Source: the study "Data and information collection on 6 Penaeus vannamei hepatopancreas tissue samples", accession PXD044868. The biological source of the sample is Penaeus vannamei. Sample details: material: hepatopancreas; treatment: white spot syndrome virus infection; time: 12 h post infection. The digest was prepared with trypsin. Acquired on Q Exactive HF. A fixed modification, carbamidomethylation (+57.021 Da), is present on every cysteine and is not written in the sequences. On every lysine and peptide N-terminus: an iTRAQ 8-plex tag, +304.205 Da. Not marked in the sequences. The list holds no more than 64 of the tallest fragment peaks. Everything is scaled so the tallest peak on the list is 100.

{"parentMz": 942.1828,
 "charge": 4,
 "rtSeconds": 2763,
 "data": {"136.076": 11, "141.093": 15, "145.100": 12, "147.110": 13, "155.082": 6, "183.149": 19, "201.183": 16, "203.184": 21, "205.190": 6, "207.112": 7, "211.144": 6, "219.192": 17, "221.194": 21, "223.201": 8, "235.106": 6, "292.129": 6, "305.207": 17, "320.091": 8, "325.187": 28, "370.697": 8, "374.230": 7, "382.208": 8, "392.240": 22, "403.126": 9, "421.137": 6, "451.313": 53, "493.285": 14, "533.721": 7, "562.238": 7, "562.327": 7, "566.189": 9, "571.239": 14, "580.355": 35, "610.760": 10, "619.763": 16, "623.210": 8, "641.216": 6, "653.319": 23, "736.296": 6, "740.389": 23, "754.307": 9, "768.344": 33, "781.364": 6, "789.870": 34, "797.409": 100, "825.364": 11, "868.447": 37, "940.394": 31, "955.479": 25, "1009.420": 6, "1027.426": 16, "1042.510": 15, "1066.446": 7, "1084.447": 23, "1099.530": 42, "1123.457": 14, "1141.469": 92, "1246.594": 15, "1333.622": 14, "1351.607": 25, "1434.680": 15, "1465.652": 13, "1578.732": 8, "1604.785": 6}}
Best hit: STCN(deam)GDSGGPLNLN(deam)GM(ox)TYGITSFGSSAGCEK, probability 80%; STCN(deam)GDSGGPLNLNGM(ox)TYGITSFGSSAGCEK selected as M+1, probability 15%
Observed mass: 3764.702 Da
Assigned peaks (top candidate): 451.313: y(1), 580.355: y(2), 740.389: y(3), 370.697: y(3)++, 797.409: y(4), 868.447: y(5), 955.479: y(6), 1042.510: y(7), 1099.530: y(8), 1246.594: y(9), 1333.622: y(10), 1434.680: y(11), 1604.785: y(13), 392.240: b(1), 493.285: b(2), 653.319: b(3), 768.344: b(4), 825.364: b(5), 940.394: b(6), 1027.426: b(7), 1084.447: b(8), 1141.469: b(9), 1351.607: b(11), 1465.652: b(12), 1578.732: b(13), 1009.420: b(7)-H2O, 1066.446: b(8)-H2O, 1123.457: b(9)-H2O, 155.082: int. GP, 183.149: int. PL-CO, 207.112: int. SF-CO, 211.144: int. PL, 235.106: int. SF, 292.129: int. SFG, 320.091: int. N(deam)GM(ox), 325.187: int. PLN, 382.208: int. GPLN, 421.137: int. N(deam)GM(ox)T, 136.076: immonium Y